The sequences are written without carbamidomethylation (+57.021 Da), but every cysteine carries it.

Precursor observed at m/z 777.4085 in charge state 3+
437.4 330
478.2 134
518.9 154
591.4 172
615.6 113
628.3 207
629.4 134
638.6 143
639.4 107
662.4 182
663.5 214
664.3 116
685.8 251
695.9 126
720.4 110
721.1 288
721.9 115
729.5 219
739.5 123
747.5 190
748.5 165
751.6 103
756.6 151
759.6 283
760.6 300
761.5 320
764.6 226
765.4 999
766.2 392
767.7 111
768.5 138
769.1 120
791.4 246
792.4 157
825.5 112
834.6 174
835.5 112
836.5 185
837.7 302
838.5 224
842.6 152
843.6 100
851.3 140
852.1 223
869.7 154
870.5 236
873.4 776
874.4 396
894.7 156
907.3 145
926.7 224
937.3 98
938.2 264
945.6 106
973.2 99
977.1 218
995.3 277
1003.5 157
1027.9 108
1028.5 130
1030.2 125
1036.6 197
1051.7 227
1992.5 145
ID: EVLNSIEKPNGLYPNYLNPR (prob. 0.99)
Modified residues: none
Molecular formula: C105H164N28O32
Theoretical neutral mass: 2329.2066 Da
Order not shown by the fragments: E1-V2, E7-G11, P14-N15, Y16-L17, P19-R20
Annotation: 662.4 y5+ | 873.4 y7+ | 437.4 y7++ | 1036.6 y8+ | 518.9 y8++ | 837.7 y14++ | 894.7 y15++ | 938.2 y16++ | 995.3 y17++ | 1051.7 y18++ | 591.4 b11++ | 729.5 b13++ | 973.2 b17++ | 1030.2 b18++ | 768.5 b7-NH3+ | 720.4 b13-H2O++ | 769.1 b14-H2O++ | 628.3 a6+ | 874.4 y7+ iso1

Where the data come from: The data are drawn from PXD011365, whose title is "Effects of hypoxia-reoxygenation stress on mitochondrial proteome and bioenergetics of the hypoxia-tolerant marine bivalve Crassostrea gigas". The biological source of the sample is Magallana gigas. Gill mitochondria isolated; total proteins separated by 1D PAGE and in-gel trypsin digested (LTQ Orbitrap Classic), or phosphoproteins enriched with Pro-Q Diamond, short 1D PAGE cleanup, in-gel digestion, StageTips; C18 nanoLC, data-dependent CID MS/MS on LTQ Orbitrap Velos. The protease here was trypsin. MS2 resolution: low (0.5 m/z tolerance).